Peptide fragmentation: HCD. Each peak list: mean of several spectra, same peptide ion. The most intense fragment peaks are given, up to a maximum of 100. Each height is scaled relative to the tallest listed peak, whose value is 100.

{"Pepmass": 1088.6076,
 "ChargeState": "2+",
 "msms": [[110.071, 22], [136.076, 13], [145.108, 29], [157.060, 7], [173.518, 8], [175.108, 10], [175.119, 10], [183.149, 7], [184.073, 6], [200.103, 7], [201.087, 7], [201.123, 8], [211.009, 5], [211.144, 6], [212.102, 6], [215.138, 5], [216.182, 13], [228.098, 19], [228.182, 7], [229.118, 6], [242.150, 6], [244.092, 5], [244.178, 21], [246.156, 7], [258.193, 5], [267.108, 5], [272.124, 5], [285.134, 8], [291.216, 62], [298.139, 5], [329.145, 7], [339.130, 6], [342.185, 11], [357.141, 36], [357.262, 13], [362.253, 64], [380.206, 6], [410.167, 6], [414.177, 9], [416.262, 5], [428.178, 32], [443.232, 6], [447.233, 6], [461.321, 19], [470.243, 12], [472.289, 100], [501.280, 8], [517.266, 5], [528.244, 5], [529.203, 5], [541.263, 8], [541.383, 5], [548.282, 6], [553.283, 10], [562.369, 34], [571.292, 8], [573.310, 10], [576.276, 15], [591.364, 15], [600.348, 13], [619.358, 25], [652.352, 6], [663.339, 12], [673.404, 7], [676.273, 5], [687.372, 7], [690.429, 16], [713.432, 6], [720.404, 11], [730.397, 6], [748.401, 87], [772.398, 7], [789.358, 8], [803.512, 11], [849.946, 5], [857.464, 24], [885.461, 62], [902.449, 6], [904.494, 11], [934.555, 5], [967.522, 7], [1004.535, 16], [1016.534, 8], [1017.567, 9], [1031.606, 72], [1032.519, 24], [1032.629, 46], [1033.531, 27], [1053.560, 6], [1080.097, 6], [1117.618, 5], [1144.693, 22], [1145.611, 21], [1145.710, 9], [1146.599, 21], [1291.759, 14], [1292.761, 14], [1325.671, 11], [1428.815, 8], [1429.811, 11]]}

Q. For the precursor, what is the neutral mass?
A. Neutral mass: 2175.201 Da; formula: (m/z − 1.00728) × 2.

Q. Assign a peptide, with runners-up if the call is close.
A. (itraq4)-VLDFEHFLPMLQTVAK(itraq4), 99%

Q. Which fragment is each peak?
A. 110.071 -> immonium H | 145.108 -> tag ion | 183.149 -> int LP-CO | 201.123 -> int TV | 211.144 -> int LP | 216.182 -> a1 | 229.118 -> int LD | 242.150 -> int LQ | 244.178 -> b1 | 267.108 -> int EH | 285.134 -> int HF | 291.216 -> y1 | 342.185 -> int LPM | 357.262 -> b2 | 362.253 -> y2 | 414.177 -> int FEH | 461.321 -> y3 | 470.243 -> int PMLQ | 472.289 -> b3 | 529.203 -> int DFEH | 562.369 -> y4 | 571.292 -> int PMLQT | 573.310 -> b8++ | 591.364 -> a4 | 619.358 -> b4 | 673.404 -> y5-NH3 | 690.429 -> y5 | 720.404 -> a5 | 730.397 -> b5-H2O | 748.401 -> b5 | 803.512 -> y6 | 849.946 -> b13-NH3++ | 857.464 -> a6 | 885.461 -> b6 | 934.555 -> y7 | 1004.535 -> a7 | 1031.606 -> y8 | 1032.519 -> b7 | 1033.531 -> b7 isotope | 1080.097 -> precursor-NH3++ | 1117.618 -> a8 | 1144.693 -> y9 | 1145.611 -> b8 | 1145.710 -> y9 isotope | 1146.599 -> b8 isotope | 1291.759 -> y10 | 1292.761 -> y10 isotope | 1428.815 -> y11 | 1429.811 -> y11 isotope